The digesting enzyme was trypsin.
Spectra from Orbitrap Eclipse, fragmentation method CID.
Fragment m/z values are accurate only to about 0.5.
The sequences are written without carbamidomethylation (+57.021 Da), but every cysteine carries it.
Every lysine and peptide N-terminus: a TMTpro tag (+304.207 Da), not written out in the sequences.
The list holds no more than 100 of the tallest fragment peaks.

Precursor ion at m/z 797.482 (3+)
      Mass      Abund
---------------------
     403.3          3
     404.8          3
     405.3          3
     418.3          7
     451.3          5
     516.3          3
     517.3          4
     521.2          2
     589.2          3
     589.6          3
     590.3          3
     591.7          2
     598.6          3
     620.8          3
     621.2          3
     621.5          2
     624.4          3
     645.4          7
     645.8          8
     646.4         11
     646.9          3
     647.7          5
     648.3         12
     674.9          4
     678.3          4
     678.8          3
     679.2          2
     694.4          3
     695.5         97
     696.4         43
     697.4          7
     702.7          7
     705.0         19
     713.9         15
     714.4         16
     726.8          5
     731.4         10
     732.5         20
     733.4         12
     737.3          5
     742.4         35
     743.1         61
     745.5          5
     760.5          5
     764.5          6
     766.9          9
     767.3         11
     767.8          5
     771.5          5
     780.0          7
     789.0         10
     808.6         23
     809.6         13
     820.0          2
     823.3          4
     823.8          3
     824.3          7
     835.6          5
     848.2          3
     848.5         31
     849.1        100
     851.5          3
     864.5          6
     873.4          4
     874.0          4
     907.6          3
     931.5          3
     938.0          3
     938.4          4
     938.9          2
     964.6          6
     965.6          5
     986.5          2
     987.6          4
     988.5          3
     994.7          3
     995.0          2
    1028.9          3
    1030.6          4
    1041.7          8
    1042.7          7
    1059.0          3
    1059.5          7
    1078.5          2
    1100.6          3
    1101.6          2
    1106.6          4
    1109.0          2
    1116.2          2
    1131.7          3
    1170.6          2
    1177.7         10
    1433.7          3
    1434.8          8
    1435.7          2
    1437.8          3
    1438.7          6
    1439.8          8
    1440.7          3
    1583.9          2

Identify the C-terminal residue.
Lysine (K)

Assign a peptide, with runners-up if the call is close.
IGGTVPLVQADAGVLPFK
Match confidence: 0.99
Other possibilities: none

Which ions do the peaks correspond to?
{"y1+": 451.3, "y3+": 695.5, "y4+": 808.6, "y5+": 907.6, "y6+": 964.6, "b1+": 418.3, "b5+": 732.5, "b8+": 1041.7, "b12++": 713.9, "b13++": 742.4, "b15++": 848.5, "b12-H2O++": 705.0, "y3+ isotope": 696.4, "b5+ isotope": 733.4, "y4+ isotope": 809.6}

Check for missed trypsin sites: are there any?
Missed cleavages: none.

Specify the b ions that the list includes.
b1, b5, b8, b12, b13 and b15.

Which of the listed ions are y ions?
y1, y3, y4, y5 and y6.